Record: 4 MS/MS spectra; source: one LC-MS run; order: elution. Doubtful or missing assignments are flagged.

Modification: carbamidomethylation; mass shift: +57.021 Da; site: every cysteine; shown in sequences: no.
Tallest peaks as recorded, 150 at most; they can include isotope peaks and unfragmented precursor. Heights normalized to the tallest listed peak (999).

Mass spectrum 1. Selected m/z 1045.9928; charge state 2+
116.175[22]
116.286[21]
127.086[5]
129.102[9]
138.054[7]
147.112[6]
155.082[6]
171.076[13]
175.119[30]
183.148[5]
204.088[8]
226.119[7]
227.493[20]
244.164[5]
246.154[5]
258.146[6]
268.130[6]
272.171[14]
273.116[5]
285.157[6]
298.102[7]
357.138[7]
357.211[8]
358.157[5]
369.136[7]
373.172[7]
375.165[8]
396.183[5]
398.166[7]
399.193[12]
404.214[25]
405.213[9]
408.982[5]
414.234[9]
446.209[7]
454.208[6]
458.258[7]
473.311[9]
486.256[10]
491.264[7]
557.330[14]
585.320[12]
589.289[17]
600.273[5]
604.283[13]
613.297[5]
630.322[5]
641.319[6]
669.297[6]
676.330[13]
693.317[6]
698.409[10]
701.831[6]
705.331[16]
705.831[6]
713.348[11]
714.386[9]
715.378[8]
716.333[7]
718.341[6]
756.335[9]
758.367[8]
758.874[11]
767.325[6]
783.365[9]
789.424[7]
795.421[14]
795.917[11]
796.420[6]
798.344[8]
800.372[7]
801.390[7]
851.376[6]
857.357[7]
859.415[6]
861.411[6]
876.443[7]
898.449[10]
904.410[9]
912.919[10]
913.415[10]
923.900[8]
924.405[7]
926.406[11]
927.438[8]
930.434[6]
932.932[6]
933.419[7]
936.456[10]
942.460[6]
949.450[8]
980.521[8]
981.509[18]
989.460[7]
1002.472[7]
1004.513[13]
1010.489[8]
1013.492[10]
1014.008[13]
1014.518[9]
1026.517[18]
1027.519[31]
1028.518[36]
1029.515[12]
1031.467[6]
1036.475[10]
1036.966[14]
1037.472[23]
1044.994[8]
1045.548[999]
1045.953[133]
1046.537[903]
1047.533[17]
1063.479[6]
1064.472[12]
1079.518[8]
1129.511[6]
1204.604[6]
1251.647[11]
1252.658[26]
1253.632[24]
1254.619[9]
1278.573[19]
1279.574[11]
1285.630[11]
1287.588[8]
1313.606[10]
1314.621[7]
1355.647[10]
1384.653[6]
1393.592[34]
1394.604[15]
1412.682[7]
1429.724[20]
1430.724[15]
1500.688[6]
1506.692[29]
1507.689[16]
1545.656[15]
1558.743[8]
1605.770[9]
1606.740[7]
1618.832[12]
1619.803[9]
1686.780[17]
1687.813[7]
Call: KEDIVLN(deam)SQNCISPSETR, 80%; else KEDIVLNSQN(deam)CISPSETR, 5%
The doubt is over which residue is modified.
From protein: Uridylate-specific endoribonuclease (ENDOU, A6QLQ8); Residues: 160-177
Fragment annotation for the first candidate: y1 at 175.119, y5 at 589.289, y6 at 676.330, y7 at 789.424, y8 at 949.450, y9 at 1063.479, y11 at 1278.573, y12 at 1393.592, y13 at 1506.692, y14 at 1605.770, b2 at 258.146, b3 at 373.172, b4 at 486.256, b5 at 585.320, b6 at 698.409, b9 at 1028.518, b14²⁺ at 800.372, b15 at 1686.780, b7-H2O at 795.421, a4 at 458.258, a5 at 557.330, precursor-NH3²⁺ at 1037.472, b7-H2O iso1 at 796.420, b9 iso1 at 1029.515, y11 iso1 at 1279.574, y12 iso1 at 1394.604, y13 iso1 at 1507.689

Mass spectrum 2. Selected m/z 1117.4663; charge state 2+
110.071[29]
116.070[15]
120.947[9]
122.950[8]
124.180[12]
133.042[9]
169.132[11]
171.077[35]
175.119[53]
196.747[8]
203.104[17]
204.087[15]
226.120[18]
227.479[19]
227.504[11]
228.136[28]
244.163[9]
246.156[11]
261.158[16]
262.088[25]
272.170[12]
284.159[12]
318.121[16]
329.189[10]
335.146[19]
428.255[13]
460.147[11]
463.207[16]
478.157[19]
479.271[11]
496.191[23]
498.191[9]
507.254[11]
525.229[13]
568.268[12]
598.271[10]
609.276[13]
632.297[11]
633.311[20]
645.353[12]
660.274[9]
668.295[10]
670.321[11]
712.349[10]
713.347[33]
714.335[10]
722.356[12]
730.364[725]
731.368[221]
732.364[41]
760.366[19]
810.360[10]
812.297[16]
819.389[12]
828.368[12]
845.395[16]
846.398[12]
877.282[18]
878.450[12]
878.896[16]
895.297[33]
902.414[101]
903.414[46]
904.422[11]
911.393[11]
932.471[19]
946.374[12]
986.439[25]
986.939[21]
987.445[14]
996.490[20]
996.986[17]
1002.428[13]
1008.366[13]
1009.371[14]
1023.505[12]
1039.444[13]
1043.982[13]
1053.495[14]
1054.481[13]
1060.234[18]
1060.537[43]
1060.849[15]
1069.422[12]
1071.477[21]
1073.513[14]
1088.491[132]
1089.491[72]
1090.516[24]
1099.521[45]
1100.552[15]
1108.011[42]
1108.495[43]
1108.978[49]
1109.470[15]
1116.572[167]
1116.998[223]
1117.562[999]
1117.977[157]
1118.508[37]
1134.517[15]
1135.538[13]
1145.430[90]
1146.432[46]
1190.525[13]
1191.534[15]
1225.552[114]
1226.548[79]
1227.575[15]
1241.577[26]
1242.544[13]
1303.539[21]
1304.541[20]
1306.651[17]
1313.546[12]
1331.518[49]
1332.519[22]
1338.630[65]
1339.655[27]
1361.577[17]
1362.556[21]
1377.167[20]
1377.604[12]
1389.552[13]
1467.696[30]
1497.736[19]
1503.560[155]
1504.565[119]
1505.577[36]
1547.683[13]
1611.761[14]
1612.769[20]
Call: TCSECQELHWGDPGLQCR at M+1, 99%
Elemental formula: C90H137N29O32S3; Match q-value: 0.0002; From protein: Laminin subunit beta-2 (LAMB2, E1BDK6); Residues: 1128-1145
Fragment annotation: y1 at 175.119, y2 at 335.146, y3 at 463.207, y5 at 633.311, y6 at 730.364, y7 at 845.395, y8 at 902.414, y9 at 1088.491, y10 at 1225.552, y11 at 1338.630, y12 at 1467.696, y16²⁺ at 986.439, b2 at 262.088, b4 at 478.157, b7 at 895.297, b8 at 1008.366, b9 at 1145.430, b10 at 1331.518, b12 at 1503.560, y2-NH3 at 318.121, y6-NH3 at 713.347, y7-NH3 at 828.368, y9-NH3 at 1071.477, b4-H2O at 460.147, b7-H2O at 877.282, internal HWGD at 496.191, H immonium at 110.071, C(cam) immonium at 133.042, y6 iso1 at 731.368, y7 iso1 at 846.398, y8 iso1 at 903.414, y8 iso2 at 904.422, y16²⁺ iso1 at 986.939, y16²⁺ iso2 at 987.445, b8 iso1 at 1009.371, y9 iso1 at 1089.491, b9 iso1 at 1146.432, y10 iso1 at 1226.548, b10 iso1 at 1332.519, b12 iso1 at 1504.565, b12 iso2 at 1505.577

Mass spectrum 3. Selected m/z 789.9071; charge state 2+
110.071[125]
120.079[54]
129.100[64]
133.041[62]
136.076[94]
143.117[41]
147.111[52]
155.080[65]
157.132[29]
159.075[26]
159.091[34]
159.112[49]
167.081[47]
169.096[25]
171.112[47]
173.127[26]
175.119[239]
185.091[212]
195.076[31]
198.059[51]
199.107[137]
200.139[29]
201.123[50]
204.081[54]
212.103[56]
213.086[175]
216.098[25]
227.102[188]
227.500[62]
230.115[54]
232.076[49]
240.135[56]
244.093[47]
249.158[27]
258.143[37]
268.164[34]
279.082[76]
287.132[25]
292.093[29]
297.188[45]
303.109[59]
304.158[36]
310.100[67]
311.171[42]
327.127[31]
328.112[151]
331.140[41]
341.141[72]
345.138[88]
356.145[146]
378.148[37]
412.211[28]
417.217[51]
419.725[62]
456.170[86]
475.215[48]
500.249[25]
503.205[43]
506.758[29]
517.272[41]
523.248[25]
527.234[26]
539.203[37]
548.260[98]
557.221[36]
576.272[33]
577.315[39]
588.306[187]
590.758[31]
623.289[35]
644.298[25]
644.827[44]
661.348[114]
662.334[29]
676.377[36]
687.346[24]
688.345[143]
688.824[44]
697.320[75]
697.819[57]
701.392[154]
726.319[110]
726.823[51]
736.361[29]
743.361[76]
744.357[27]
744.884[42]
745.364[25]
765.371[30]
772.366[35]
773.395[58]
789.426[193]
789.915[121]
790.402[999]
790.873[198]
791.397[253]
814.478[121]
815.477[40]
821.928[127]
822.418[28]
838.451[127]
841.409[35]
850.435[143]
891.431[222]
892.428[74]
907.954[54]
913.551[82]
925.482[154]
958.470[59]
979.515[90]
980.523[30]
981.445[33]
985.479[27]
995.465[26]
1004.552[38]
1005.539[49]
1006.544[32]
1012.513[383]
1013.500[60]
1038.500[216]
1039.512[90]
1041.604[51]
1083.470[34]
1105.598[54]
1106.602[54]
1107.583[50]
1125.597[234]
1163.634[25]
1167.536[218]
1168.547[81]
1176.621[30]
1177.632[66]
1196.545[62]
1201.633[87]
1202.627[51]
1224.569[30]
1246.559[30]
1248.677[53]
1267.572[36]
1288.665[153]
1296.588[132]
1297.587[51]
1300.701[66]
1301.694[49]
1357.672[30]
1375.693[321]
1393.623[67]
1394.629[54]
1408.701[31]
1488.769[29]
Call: AVCAATSQ(deam)LVSELTK, 80%
Fragment annotation: y1 at 147.111, y5 at 577.315, y6 at 676.377, y9 at 1005.539, y10 at 1106.602, y11 at 1177.632, y12 at 1248.677, y13 at 1408.701, b2 at 171.112, b3 at 331.140, y1-H2O at 129.100, b10-NH3 at 985.479, a2 at 143.117, C(cam) immonium at 133.041, y9 iso1 at 1006.544

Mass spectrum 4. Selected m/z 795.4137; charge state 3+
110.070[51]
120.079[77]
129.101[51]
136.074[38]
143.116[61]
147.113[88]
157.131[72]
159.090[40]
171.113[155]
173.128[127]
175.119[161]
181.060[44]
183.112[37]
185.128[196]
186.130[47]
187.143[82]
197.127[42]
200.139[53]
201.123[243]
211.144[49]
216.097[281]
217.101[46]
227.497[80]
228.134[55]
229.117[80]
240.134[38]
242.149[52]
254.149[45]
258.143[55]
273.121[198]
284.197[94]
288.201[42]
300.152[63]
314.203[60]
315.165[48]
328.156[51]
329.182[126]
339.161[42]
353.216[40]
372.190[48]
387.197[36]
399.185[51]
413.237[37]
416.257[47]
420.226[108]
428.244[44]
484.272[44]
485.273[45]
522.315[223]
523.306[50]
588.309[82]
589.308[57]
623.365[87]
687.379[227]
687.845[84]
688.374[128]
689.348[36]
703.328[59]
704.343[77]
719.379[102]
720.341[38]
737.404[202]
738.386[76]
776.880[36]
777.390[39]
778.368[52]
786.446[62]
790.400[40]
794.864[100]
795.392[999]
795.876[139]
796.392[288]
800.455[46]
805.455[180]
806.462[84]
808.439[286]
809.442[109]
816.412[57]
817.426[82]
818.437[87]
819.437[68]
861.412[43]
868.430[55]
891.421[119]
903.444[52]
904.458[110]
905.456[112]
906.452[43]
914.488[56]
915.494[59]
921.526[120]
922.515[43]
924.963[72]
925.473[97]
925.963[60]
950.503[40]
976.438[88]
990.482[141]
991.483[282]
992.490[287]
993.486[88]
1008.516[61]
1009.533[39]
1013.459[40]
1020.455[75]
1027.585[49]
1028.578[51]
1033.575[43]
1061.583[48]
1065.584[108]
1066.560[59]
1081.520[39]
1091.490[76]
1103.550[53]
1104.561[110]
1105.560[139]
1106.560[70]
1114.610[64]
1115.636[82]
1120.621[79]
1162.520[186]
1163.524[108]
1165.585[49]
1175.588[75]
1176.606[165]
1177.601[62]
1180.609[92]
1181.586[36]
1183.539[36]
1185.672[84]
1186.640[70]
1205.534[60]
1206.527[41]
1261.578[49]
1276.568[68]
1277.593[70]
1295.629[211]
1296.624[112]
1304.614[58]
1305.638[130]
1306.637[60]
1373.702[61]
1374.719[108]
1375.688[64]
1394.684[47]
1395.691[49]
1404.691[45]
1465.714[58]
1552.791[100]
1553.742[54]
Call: LGLSFNSISAVDN(deam)GSLANTPHLR, 99%
Elemental formula: C103H166N30O35; From protein: Decorin (DCN, P21793); Residues: 251-273
Fragment annotation: y1 at 175.119, y2 at 288.201, y4 at 522.315, y5 at 623.365, y6 at 737.404, y7 at 808.439, y8 at 921.526, y10 at 1065.584, y11 at 1180.609, y12 at 1295.629, y13 at 1394.684, y15 at 1552.791, y15²⁺ at 776.880, b2 at 171.113, b3 at 284.197, b7 at 719.379, b22²⁺ at 1105.560, y13-NH3²⁺ at 689.348, y17-NH3²⁺ at 868.430, y18-H2O²⁺ at 924.963, b4-H2O at 353.216, a2 at 143.116, internal GLS-H2O at 240.134, internal GLS at 258.143, internal NSI at 315.165, internal GSLA at 329.182, H immonium at 110.070, F immonium at 120.079, y7 iso1 at 809.442, y12 iso1 at 1296.624, y13 iso1 at 1395.691

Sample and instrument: This sample is of Bos taurus origin. The sample: strain: Holstein; material: rumen epithelium. Protease used: trypsin. Peptides were fragmented with HCD and the spectra were recorded on Q Exactive HF.